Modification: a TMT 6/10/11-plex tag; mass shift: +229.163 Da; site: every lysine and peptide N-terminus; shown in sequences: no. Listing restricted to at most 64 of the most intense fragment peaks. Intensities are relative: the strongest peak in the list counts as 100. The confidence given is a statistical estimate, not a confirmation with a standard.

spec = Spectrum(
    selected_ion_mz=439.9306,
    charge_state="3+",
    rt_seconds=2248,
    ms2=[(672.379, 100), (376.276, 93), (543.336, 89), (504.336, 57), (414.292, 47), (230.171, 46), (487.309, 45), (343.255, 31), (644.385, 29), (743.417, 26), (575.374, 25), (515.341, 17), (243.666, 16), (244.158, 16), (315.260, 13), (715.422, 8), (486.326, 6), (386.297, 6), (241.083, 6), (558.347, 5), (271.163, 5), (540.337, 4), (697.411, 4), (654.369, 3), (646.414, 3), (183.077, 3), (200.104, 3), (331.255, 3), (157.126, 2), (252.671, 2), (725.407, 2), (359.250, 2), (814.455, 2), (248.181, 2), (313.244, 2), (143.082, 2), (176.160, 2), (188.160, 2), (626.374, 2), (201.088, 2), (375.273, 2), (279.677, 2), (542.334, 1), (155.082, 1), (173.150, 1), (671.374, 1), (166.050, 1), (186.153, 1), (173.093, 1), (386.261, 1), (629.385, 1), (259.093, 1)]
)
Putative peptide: LAEEAAQK, 99%
Modified residues: only the fixed ones; Molecular formula: C52[13C]8H102N12[15N]2O18; Matched intensity: 93%; Protein's organism: Drosophila melanogaster; Observed mass: 1316.770 Da; Order not fixed by the main ion series: none
Ions assigned: internal AA 143.082 | internal AE-CO 173.093 | internal AE-H2O 183.077 | internal AQ 200.104 | internal AE 201.088 | intact tag 230.171 | internal EE-H2O 241.083 | y2-NH3^2 244.158 | y2^2 252.671 | internal EE 259.093 | y3-NH3^2 279.677 | a1 315.260 | b1 343.255 | y1-NH3 359.250 | y1 376.276 | a2 386.297 | b2 414.292 | y2-H2O 486.326 | y2-NH3 487.309 | y2 504.336 | a3 515.341 | b3 543.336 | y3-NH3 558.347 | y3 575.374 | y4-NH3 629.385 | a4 644.385 | y4 646.414 | b4-H2O 654.369 | b4 672.379 | a5 715.422 | b5-H2O 725.407 | b5 743.417 | b6 814.455

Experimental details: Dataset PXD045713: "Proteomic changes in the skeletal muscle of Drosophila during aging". The origin of the sample is Drosophila melanogaster. The sample: run type: fraction series; strain: w1118; material: thorax (skeletal muscle), male; mixed conditions: age 1 week and 8 weeks; fraction: 10. For digestion, trypsin was used. Run on Orbitrap Fusion, fragmented with HCD.